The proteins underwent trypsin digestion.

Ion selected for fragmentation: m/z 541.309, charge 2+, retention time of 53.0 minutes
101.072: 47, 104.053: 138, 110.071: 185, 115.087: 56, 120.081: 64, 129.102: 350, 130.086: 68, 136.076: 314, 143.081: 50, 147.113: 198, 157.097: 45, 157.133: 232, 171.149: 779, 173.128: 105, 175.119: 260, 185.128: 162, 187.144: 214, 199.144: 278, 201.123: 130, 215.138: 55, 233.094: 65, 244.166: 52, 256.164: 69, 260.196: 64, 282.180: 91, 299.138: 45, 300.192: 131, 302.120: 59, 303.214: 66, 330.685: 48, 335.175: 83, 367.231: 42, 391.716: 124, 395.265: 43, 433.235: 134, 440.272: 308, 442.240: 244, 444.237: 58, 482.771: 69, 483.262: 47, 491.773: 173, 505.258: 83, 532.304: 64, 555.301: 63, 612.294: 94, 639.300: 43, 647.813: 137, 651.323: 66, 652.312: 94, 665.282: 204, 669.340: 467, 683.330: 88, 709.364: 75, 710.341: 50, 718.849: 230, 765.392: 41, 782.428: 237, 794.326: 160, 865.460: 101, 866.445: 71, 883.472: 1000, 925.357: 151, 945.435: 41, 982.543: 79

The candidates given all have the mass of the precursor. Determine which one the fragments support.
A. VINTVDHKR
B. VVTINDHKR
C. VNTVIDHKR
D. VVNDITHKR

Best fit: B
Counting the matched b and y ions gives 6 for A, 14 for B, 6 for C and 8 for D.

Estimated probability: 99%
Peak labels:
- 883.472: y7
- 171.149: a2
- 669.340: y5
- 440.272: y3
- 199.144: b2
- 175.119: y1
- 442.240: y7^2+
- 782.428: y6
- 187.144: int(TI-CO)
- 110.071: immonium H
- 491.773: y8^2+
- 433.235: y7-H2O^2+
- 300.192: b3
- 201.123: int(VT)
- 391.716: y6^2+
- 173.128: int(VT-CO)
- 865.460: y7-H2O
- 652.312: y5-NH3
- 282.180: b3-H2O
- 335.175: y5^2+
- 982.543: y8
- 866.445: y7-NH3
- 482.771: y8-H2O^2+
- 303.214: y2
- 532.304: precursor-H2O^2+
- 555.301: y4
- 215.138: int(TI)
- 483.262: y8-NH3^2+
- 395.265: b4-H2O
- 765.392: y6-NH3